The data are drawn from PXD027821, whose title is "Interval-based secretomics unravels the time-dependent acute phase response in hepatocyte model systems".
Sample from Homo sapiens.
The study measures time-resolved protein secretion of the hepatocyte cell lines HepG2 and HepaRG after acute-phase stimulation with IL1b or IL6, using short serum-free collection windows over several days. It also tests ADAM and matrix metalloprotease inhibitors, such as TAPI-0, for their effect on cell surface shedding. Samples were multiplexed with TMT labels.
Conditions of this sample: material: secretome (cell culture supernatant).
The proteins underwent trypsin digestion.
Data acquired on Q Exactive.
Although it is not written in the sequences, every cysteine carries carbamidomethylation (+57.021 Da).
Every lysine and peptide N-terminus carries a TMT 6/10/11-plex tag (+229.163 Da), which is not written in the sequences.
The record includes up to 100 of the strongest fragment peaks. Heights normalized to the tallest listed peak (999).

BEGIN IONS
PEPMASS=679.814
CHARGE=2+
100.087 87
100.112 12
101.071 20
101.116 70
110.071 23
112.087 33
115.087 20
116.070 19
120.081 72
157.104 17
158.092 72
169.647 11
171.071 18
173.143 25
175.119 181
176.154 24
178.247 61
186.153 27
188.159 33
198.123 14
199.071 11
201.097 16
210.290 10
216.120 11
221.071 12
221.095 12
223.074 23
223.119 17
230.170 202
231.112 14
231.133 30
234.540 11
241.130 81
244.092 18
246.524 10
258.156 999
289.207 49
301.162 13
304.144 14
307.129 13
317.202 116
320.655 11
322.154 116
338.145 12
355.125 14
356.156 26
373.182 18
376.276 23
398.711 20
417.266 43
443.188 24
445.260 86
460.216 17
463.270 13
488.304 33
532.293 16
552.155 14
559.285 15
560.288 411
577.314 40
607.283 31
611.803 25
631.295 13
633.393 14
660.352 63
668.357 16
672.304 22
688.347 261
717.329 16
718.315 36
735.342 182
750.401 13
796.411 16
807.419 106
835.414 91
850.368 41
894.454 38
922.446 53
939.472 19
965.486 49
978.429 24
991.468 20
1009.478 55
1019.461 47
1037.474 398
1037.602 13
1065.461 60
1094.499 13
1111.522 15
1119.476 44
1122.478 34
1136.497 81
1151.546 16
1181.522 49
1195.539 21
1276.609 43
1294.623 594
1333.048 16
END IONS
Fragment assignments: {"175.119": "y1", "322.154": "y2", "317.202": "b1", "445.260": "b2", "560.288": "b3", "688.347": "b4", "835.414": "b5", "922.446": "b6", "1037.474": "b7", "158.092": "y1-NH3", "258.156": "y2-CH4SO", "304.144": "y2-H2O", "373.182": "y3-CH4SO", "460.216": "y4-CH4SO", "607.283": "y5-CH4SO", "735.342": "y6-CH4SO", "850.368": "y7-CH4SO", "978.429": "y8-CH4SO", "1019.461": "b7-H2O", "289.207": "a1", "417.266": "a2", "532.293": "a3", "660.352": "a4", "807.419": "a5", "894.454": "a6", "1009.478": "a7", "101.071": "Imm-Q", "112.087": "Imm-R-NH3", "120.081": "Imm-F", "230.170": "cleaved tag"}
Peptide: SQDQFSDM[+15.9949]R [0.99]
Bond coverage: 8 of 8 | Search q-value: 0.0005 | Species: Homo sapiens | Precursor neutral mass: 1357.613 Da | Stretches of unproven order: none